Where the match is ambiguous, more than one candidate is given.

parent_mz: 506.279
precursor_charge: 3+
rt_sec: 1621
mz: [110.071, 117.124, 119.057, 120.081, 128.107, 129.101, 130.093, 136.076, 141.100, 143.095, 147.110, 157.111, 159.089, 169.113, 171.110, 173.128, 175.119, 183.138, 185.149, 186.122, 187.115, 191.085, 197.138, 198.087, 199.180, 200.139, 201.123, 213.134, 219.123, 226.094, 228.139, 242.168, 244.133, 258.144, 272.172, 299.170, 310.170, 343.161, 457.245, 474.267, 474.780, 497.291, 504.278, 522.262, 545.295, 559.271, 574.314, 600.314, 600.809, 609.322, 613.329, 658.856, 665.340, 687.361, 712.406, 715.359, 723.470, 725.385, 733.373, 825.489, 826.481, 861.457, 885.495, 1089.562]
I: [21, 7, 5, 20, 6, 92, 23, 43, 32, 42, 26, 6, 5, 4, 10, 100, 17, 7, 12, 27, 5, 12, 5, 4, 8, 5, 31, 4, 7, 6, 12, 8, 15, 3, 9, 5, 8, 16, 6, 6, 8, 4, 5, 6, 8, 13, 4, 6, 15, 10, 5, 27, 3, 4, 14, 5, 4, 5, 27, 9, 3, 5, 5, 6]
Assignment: SIVQDLKPETTGTK
Probability: 90%
Mods: none; Monoisotopic mass: 1515.8144 Da; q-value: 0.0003; Residues whose order the peaks leave open: S1-I2, D5-L6, P8-T13
Marked peaks:
y1-H2O	129.101
y1	147.110
a2	173.128
b2	201.123
int VQD	343.161
y10++	545.295
y11-H2O++	600.314
y11-NH3++	600.809
y11++	609.322
y12++	658.856
y7-H2O	715.359
y7	733.373
y8	861.457
y10	1089.562

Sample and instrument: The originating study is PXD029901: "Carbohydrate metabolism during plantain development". Origin (species): Musa AAB Group. Fruit pulp proteomes of two plantain banana cultivars were followed from bunch emergence to maturity to study starch and sugar synthesis and breakdown. Five plants per cultivar were sampled repeatedly, one fruit per plant, at successive weeks after bunch emergence (6 to 12 weeks analysed by proteomics), combined with metabolite quantification and flux modelling. Conditions of this sample: material: fruit pulp; extract: phenol extraction, ammonium acetate precipitation, tryptic digest. The enzyme used for digestion was trypsin. MS used: Q Exactive.